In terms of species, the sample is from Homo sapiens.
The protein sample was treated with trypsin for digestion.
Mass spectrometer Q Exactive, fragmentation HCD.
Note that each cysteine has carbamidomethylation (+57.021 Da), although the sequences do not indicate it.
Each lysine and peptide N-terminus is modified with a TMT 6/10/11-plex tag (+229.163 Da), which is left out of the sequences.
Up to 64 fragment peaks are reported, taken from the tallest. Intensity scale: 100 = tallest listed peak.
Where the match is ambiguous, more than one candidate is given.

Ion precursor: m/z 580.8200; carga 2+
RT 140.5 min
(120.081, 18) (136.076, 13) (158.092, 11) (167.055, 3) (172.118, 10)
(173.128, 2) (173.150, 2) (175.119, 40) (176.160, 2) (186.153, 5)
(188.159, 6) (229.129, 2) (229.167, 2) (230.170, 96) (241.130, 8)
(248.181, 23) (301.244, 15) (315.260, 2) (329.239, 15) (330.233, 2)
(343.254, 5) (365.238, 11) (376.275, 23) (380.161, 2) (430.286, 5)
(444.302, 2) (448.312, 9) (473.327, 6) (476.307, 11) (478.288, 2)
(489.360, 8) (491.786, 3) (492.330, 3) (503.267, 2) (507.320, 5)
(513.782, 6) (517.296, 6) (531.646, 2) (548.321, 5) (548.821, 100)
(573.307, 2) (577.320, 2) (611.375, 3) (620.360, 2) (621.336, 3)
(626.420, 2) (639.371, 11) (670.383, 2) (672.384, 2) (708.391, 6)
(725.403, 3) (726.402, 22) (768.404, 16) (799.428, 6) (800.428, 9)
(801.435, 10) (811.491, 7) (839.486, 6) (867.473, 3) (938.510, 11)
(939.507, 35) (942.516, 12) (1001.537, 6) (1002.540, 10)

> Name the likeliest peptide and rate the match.
VFYSLM[Oxidation]R (confidence 98%)

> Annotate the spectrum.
{"175.119": "y1+ +R", "329.239": "b1+ +V", "476.307": "b2+ +F", "639.371": "b3+ +Y", "726.402": "b4+ +S", "839.486": "b5+ +L", "158.092": "y1-NH3+", "621.336": "y5-CH4SO+", "768.404": "y6-CH4SO+", "708.391": "b4-H2O+", "301.244": "a1+", "448.312": "a2+", "611.375": "a3+", "811.491": "a5+", "548.821": "precursor-CH4SO++", "120.081": "Imm-F", "136.076": "Imm-Y", "230.170": "whole tag"}

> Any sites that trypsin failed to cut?
It has none.

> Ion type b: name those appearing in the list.
b1, b2, b3, b4 and b5.